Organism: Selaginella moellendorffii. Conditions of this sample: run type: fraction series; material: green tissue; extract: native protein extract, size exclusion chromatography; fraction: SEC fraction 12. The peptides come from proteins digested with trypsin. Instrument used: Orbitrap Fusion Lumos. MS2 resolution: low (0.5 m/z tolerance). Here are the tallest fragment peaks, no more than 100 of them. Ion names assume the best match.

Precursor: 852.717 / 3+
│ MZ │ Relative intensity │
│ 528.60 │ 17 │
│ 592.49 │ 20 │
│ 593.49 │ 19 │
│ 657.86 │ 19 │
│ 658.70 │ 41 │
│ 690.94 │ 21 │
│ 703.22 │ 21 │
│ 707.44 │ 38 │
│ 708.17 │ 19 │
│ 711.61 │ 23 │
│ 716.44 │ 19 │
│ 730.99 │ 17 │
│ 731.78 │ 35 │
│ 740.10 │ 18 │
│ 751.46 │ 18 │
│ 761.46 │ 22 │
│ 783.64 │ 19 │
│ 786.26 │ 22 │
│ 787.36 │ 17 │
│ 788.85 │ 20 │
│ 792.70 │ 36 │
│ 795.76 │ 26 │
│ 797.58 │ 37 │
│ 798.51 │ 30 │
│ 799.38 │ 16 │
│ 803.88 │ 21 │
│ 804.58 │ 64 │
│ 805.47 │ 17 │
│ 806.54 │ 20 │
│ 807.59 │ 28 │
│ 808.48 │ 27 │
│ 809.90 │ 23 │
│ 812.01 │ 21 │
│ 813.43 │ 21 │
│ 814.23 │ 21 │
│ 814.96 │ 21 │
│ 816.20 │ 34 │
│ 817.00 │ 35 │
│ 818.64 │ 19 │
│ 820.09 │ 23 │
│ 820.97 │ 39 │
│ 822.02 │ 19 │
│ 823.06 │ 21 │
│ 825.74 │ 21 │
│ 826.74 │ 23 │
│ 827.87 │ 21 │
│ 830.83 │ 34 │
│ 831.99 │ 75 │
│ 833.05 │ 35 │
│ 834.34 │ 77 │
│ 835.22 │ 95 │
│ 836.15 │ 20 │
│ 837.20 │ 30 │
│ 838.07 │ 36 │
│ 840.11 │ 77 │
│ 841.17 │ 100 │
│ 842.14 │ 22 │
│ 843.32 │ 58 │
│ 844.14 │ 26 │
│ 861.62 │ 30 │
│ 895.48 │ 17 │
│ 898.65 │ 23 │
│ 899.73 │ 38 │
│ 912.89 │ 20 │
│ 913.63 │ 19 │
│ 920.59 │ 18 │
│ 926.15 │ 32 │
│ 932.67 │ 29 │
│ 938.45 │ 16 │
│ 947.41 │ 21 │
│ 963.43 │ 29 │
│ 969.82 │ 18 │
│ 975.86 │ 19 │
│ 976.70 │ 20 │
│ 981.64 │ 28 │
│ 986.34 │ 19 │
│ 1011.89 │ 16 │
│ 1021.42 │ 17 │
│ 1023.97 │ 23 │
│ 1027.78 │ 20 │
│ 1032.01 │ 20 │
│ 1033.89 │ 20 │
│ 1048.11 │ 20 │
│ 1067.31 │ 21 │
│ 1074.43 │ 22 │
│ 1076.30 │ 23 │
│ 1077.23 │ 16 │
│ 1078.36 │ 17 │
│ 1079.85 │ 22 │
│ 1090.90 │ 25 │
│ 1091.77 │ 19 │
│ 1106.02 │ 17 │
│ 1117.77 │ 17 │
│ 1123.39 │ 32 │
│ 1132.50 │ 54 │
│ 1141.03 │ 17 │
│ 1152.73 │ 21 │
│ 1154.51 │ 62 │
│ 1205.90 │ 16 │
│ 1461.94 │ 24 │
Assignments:
  592.49 y5
  703.22 b13++
  707.44 y6 or b7
  731.78 b14++
  804.58 y7 or b8
  826.74 y15++
  861.62 y8
  932.67 y9
  1123.39 b22-H2O++
  1132.50 b22++
  1152.73 y11
  1205.90 b23++
  1461.94 b14
Top candidate: VDASGYNPTWEAIGYAGPDPNSM[Oxidation]K
Confidence: 90%
Modifications: oxidation on M23; Elemental formula: C112H162N28O39S; Calculated monoisotopic mass: 2555.1275 Da; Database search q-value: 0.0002; Observed mass: 2555.129 Da; Residues the ladder does not order: V1-T9, W10-I13, G17-D19, P20-S22